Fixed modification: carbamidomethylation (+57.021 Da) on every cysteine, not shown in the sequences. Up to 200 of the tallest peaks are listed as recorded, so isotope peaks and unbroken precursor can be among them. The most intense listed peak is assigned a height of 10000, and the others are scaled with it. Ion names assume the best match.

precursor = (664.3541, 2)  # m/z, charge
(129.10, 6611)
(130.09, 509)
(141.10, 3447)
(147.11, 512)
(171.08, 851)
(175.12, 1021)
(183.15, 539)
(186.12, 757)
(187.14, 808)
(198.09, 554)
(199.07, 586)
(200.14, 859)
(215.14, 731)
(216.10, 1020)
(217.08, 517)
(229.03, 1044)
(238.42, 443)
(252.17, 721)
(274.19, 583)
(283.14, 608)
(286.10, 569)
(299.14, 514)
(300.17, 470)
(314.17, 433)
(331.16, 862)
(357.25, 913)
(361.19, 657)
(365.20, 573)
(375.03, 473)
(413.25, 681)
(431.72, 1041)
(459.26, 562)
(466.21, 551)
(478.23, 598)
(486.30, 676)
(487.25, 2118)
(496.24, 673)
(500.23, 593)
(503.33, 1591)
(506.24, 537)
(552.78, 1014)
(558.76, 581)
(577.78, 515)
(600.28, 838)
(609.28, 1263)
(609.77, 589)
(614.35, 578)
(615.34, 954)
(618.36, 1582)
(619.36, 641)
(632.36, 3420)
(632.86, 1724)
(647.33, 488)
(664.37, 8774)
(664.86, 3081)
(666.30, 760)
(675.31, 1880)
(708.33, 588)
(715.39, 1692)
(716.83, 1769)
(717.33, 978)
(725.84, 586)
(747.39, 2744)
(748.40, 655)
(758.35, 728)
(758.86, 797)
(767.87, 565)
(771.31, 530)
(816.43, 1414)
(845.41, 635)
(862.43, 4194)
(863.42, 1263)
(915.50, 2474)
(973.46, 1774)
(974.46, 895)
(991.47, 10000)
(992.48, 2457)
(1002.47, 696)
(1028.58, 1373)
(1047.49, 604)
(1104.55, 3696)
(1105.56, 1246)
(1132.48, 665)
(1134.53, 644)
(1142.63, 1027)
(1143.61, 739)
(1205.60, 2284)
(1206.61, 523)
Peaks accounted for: y1 = 147.11, y3 = 357.25, y4 = 486.30, y5 = 614.35, b2 = 186.12, y1-H2O = 129.10, y1-NH3 = 130.09, precursor-CH4SO 2+ = 632.36, precursor-CH4SO 2+ isotope = 632.86
Suggested sequence: KGQGPM(+15.99)VQEPLK
Probability correct: 90%
Mods: oxidation on M6 | Molecular formula: C57H98N16O18S | Calculated monoisotopic mass: 1326.6966 Da | Share of listed intensity explained: 13% | Backbone bonds with an ion: 5 of 11 | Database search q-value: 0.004 | Protein match: Microtubule-associated protein 6 (MAP6, Q96JE9) | Location: 472-483 | Taxon: Homo sapiens | Precursor neutral mass: 1326.694 Da | Stretches of unproven order: K1-G2, Q3-V7, P10-L11
Probable second peptide in the scan: KSDGVKESSESTNTTIEDEDTKVR, charge 4, m/z 664.57; its peaks: y1 = 175.12, y2 = 274.19, y4 = 503.33, y5 = 618.36, y7 = 862.43, y8 = 991.47, b10 = 1047.49, b11 = 1134.53, y10 = 1205.60

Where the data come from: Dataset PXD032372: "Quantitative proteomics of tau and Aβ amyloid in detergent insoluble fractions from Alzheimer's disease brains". The material is from Homo sapiens. Enzymatic digestion was performed using Lys-N. MS2 spectra: HCD, acquired on Orbitrap Eclipse.